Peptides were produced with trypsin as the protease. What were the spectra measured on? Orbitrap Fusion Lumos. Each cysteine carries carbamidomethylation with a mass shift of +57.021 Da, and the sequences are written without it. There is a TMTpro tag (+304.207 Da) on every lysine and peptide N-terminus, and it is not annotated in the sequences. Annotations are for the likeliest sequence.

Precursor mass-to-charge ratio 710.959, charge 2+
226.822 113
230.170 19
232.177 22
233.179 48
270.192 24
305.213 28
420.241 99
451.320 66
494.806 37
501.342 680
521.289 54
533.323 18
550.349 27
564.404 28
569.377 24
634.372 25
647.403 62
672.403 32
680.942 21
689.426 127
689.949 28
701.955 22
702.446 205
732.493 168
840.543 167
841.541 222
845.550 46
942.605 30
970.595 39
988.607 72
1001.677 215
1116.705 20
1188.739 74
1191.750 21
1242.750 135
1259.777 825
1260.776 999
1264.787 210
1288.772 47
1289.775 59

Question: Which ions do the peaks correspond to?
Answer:
| m/z | ion |
|---|---|
| 451.320 | y1 +K |
| 564.404 | y2 +L |
| 732.493 | y4 +PA |
| 1001.677 | y6 +LR |
| 501.342 | y6²⁺ |
| 420.241 | b1 +D |
| 533.323 | b2 +L |
| 689.426 | b3 +R |
| 970.595 | b6 +PAL |
| 672.403 | b3-NH3 |
| 942.605 | a6 |
| 701.955 | p-H2O²⁺ |
| 702.446 | p-NH3²⁺ |
| 305.213 | whole tag |

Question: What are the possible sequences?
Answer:
* DLRPALK (confidence 90%)

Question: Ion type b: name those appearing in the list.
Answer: b1, b2, b3 and b6.

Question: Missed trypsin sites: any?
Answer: The peptide contains none.

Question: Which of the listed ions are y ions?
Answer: y1, y2, y4 and y6.

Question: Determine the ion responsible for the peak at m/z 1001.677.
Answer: What appears at m/z 1001.677 is y6, namely the last 6 residues (LRPALK), charge 1+.